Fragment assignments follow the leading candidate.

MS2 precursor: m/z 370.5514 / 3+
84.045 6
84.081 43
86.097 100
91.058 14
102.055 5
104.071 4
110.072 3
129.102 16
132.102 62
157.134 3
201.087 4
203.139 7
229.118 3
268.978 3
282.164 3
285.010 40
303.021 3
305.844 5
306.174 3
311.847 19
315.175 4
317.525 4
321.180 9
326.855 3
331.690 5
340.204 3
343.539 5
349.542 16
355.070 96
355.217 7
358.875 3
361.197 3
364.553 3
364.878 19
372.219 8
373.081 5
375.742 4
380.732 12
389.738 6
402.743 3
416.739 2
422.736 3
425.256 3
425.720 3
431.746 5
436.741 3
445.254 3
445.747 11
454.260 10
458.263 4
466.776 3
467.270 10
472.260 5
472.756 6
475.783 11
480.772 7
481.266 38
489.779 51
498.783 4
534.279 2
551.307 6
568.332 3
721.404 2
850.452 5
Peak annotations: 132.102 = y1, 203.139 = y2, 551.307 = b4, 340.204 = b5++, 389.738 = b6++, 454.260 = b7++, 489.779 = b8++, 534.279 = b4-NH3, 331.690 = b5-NH3++, 380.732 = b6-H2O++, 445.254 = b7-H2O++, 445.747 = b7-NH3++, 480.772 = b8-H2O++, 481.266 = b8-NH3++, 364.553 = precursor-H2O+++, 364.878 = precursor-NH3+++, 201.087 = int(EA), 229.118 = int(VE), 84.045 = Imm-E-H2O, 84.081 = Imm-K-NH3, 86.097 = Imm-L/I, 102.055 = Imm-E, 110.072 = Imm-H
Peptide: KERHKVEAL - almost certain, 99%
Monoisotopic mass: 1108.6353 Da
Mass error: -2.6 ppm
Cleavages seen: 5 of 8
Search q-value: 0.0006
Source protein: Ubinuclein-1 (UBN1, Q9NPG3)
Neutral mass: 1108.632 Da

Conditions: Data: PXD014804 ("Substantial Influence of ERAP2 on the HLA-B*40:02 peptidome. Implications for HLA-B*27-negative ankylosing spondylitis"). Species of origin: Homo sapiens. Sample details: strain: HMy2.C1R transfected with HLA-B*40:02; material: B lymphoblastoid cells; extract: HLA class I-bound peptides (W6/32 immunoaffinity, acid elution). Was there a digestion step? No, the peptides were measured without protease treatment. Fragmentation by HCD; spectra measured on Q Exactive.